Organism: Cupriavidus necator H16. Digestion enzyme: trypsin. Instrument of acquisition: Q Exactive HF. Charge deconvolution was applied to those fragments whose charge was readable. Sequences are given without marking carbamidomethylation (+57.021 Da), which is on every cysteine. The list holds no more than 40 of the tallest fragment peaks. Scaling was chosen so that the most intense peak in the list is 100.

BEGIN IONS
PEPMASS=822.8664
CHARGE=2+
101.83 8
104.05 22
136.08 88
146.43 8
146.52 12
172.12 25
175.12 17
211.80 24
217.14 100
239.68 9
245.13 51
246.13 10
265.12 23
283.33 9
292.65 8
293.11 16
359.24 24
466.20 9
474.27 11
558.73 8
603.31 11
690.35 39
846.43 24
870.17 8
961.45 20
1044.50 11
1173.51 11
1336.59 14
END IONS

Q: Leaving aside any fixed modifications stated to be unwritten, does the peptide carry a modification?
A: Yes, it is modified: oxidation on M5.

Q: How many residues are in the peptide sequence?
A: 14 amino acid residues.

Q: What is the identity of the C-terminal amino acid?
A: R = arginine.

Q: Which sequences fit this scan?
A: MLYEM(ox)DGVSEDLAR
Match confidence: 99%

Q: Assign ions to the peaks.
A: 104.05 is imm. M; 136.08 is imm. Y; 175.12 is y1; 217.14 is a2; 245.13 is b2; 265.12 is internal-YE-28; 293.11 is internal-YE; 359.24 is y3; 474.27 is y4; 603.31 is y5; 690.35 is y6; 846.43 is y8; 961.45 is y9; 1044.50 is y10-64

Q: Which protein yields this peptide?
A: Large ribosomal subunit protein uL16 (rplP, Q0K626), residues 102 to 115.

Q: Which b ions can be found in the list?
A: b2.

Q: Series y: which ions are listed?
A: y1, y3, y4, y5, y6, y8 and y9.

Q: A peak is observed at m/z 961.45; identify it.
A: The m/z 961.45 peak is y9, meaning the last 9 residues (DGVSEDLAR), charge 1+.